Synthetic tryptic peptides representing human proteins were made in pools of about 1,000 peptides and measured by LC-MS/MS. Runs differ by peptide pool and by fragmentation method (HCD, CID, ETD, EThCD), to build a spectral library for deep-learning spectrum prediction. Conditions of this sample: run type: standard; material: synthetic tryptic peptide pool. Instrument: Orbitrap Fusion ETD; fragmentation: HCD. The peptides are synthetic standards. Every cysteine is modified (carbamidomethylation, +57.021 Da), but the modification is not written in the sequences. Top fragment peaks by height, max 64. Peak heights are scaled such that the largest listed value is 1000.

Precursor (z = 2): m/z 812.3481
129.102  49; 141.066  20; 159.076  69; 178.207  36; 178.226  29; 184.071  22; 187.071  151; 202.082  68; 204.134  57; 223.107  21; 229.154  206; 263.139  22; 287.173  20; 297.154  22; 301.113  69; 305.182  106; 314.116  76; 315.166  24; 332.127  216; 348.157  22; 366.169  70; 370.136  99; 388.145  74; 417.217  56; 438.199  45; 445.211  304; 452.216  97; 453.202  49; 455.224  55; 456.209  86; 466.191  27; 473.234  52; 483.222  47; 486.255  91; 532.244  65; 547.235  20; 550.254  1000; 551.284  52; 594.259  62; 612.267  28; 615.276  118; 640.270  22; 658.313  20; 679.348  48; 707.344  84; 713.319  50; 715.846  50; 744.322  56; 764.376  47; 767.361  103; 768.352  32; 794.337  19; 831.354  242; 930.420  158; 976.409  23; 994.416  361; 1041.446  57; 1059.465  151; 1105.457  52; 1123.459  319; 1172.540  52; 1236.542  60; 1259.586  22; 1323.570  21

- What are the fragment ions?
  y(2) +GK 204.134
y(3) +T 305.182
y(4) +M[Oxidation] 452.216
y(5) +Y 615.276
y(6) +E 744.322
y(7) +S 831.354
y(8) +Y 994.416
y(9) +E 1123.459
y(10) +L 1236.542
y(11) +S 1323.570
b(2) +GE 187.071
b(3) +N 301.113
b(4) +S 388.145
y(1)-H2O 129.102
y(3)-H2O 287.173
y(5)-CH4SO 551.284
y(7)-CH4SO 767.361
y(8)-CH4SO 930.420
y(8)-H2O 976.409
y(9)-CH4SO 1059.465
y(9)-H2O 1105.457
y(10)-CH4SO 1172.540
y(11)-CH4SO 1259.586
b(4)-H2O 370.136
b(5)-H2O 483.222
b(6)-H2O 612.267
a(2) 159.076
int NSL-H2O 297.154
int NSL 315.166
y(7)-CH4SO+i 768.352

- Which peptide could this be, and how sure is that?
    GENSLEYSEYM[Oxidation]TGK (almost certain, 99%)

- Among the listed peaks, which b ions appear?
  b2, b3 and b4.

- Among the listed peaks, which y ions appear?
  y2, y3, y4, y5, y6, y7, y8, y9, y10 and y11.

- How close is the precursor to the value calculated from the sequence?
  Error in ppm: +2.8 (calculated m/z 812.3458).

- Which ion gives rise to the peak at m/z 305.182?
  The identity of the m/z 305.182 peak is y(3): the last 3 residues (TGK), charge 1+.